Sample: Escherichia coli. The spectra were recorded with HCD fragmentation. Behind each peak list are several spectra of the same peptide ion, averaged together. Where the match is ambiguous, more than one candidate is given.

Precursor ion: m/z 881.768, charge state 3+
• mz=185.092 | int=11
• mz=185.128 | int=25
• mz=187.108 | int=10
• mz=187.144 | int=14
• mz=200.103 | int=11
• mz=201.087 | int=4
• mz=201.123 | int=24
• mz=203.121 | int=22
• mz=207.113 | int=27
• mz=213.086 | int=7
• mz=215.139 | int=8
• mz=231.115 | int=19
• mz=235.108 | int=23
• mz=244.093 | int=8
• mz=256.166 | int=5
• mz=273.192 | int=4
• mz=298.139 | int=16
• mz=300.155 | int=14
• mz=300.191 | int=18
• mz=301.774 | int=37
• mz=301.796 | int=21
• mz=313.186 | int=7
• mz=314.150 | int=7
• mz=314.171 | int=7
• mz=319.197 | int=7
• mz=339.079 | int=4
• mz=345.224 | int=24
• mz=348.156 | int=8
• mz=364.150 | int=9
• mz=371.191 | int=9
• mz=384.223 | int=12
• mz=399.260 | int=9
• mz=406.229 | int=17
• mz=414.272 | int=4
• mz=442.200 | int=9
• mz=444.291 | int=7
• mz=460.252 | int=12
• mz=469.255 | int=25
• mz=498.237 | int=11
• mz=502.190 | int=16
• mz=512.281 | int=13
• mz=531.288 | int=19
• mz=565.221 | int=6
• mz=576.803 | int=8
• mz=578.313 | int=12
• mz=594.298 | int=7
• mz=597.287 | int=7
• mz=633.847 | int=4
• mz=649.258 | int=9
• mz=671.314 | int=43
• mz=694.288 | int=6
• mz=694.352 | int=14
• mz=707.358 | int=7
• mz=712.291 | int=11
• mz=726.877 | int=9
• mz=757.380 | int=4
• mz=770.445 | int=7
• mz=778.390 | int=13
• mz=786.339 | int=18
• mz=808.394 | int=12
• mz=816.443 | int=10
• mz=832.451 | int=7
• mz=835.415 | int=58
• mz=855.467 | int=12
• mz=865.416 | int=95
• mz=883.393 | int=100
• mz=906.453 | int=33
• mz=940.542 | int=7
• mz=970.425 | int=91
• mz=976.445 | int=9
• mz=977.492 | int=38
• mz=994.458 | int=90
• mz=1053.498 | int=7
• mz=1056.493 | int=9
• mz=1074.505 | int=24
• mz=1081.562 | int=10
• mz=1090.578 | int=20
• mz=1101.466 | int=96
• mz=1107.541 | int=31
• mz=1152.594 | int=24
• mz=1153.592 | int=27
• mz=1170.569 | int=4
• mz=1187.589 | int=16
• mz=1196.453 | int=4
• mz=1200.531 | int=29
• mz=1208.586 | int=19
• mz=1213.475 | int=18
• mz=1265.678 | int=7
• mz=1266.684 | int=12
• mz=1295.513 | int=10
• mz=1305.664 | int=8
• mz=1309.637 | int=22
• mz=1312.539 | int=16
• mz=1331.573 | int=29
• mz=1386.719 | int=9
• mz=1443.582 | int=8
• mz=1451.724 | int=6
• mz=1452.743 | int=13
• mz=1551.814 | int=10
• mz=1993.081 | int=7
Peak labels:
185.128: b2
256.166: b3
300.155: internal IEG
314.150: internal QQG
345.224: y3
384.223: b4
460.252: y4
512.281: b5
531.288: y5
694.352: y6
757.380: b8
808.394: y7
865.416: y8
976.445: y9-H2O
994.458: y9
1056.493: b11-H2O
1074.505: b11
1107.541: y10
1170.569: b12-NH3
1187.589: b12
1208.586: y11
1309.637: y12
Peptide matches:
1. LAAQQGSTSTELFTTIEGNYADAVR - near certain
Modified residues: none | Theoretical neutral mass: 2642.2824 Da | Intensity explained: 27% | Protein match: Enterobactin synthase component F (entF, P11454) | Residues: 1198-1222